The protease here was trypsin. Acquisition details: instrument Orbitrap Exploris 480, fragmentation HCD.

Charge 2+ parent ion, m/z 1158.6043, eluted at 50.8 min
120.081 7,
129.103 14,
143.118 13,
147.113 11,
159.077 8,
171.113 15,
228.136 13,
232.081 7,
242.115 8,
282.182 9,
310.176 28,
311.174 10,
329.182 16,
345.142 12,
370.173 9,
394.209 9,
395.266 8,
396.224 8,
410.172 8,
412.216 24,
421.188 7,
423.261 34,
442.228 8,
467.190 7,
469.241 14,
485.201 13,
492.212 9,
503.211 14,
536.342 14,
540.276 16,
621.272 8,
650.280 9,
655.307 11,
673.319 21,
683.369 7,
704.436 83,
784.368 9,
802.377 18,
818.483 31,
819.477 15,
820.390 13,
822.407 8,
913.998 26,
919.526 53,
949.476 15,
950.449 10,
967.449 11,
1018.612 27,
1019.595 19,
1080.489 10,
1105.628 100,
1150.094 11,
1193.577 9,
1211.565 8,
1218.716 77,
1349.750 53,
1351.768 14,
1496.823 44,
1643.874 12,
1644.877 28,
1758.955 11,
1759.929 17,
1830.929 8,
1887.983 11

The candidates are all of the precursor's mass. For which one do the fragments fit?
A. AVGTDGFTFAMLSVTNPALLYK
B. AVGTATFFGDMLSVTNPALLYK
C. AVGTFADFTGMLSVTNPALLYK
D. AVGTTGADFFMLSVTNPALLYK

Answer: D

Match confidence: 99%
Matched peaks: 120.081 [immonium F] | 129.103 [y1-H2O] | 143.118 [a2] | 147.113 [y1] | 159.077 [int(GT)] | 171.113 [b2] | 228.136 [b3] | 282.182 [int(PAL)] | 310.176 [y2] | 311.174 [b4-H2O] | 329.182 [b4] | 345.142 [int(TGAD)] | 395.266 [int(PALL)] | 396.224 [int(NPAL)] | 410.172 [int(DFF)] | 412.216 [b5-H2O] | 423.261 [y3] | 469.241 [b6-H2O] | 536.342 [y4] | 540.276 [b7-H2O] | 655.307 [b8-H2O] | 673.319 [b8] | 704.436 [y6] | 802.377 [b9-H2O] | 818.483 [y7] | 820.390 [b9] | 919.526 [y8] | 967.449 [b10] | 1018.612 [y9] | 1080.489 [b11-H2O] | 1105.628 [y10] | 1150.094 [precursor-NH3^2+] | 1193.577 [b12-H2O] | 1211.565 [b12] | 1218.716 [y11] | 1349.750 [y12] | 1496.823 [y13] | 1643.874 [y14]